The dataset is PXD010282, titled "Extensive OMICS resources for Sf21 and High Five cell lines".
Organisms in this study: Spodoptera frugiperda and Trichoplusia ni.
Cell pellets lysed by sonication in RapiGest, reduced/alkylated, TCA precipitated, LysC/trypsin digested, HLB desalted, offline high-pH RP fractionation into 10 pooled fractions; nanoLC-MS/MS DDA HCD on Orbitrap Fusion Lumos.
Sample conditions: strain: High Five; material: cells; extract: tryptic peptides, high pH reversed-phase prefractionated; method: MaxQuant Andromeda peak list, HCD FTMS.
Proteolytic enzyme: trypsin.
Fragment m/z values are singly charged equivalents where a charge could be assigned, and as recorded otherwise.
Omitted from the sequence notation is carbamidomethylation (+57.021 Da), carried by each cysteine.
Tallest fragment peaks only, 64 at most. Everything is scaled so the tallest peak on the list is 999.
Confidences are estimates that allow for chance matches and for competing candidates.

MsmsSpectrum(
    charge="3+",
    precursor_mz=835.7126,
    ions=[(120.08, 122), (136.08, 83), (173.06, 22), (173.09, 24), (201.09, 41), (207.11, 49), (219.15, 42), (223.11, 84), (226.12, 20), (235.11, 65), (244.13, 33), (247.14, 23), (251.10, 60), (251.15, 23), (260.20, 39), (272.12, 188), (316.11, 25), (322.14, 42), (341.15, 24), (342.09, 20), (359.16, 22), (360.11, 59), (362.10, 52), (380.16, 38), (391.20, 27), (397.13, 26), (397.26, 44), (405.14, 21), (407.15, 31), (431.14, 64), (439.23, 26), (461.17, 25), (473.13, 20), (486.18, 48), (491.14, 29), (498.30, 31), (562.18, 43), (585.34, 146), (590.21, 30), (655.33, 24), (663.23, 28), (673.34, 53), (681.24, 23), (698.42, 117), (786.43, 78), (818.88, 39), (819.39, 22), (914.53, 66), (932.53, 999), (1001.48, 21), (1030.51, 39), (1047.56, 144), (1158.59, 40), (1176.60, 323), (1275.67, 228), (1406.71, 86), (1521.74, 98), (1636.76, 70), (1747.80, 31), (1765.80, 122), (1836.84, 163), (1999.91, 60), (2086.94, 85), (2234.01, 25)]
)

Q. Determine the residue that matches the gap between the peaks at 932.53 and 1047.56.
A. gap=115.03; residue=aspartate (D); residue mass=115.03

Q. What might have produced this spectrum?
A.
* GDVFSYAEDDMVEDPHLSTHLK (confidence 0.99)

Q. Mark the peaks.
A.
260.20 → y2
397.26 → y3
498.30 → y4
585.34 → y5
698.42 → y6
932.53 → y8
1047.56 → y9
1176.60 → y10
1275.67 → y11
1406.71 → y12
1521.74 → y13
1636.76 → y14
818.88 → y14^2+
1765.80 → y15
1836.84 → y16
1999.91 → y17
2086.94 → y18
2234.01 → y19
173.06 → b2
272.12 → b3
914.53 → y8-18
1158.59 → y10-18
1747.80 → y15-18
244.13 → a3
173.09 → AE-28 internal
201.09 → AE internal
207.11 → FS-28 internal
219.15 → VF-28 internal
223.11 → SY-28 internal
235.11 → FS internal
247.14 → VF internal
251.10 → SY internal
251.15 → HL internal
316.11 → AED internal
322.14 → SYA internal
342.09 → EDD-18 internal
360.11 → EDD internal
362.10 → DDM internal
431.14 → AEDD internal
439.23 → HLST internal
491.14 → EDDM internal
673.34 → PHLSTH internal
120.08 → imm(F)
136.08 → imm(Y)

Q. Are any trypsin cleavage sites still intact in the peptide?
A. None present.

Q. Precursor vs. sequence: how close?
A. Calc. m/z 835.7128, error -0.2 ppm.

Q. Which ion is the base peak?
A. Identity of m/z 932.53: y8 - the last 8 residues (PHLSTHLK), charge 1+.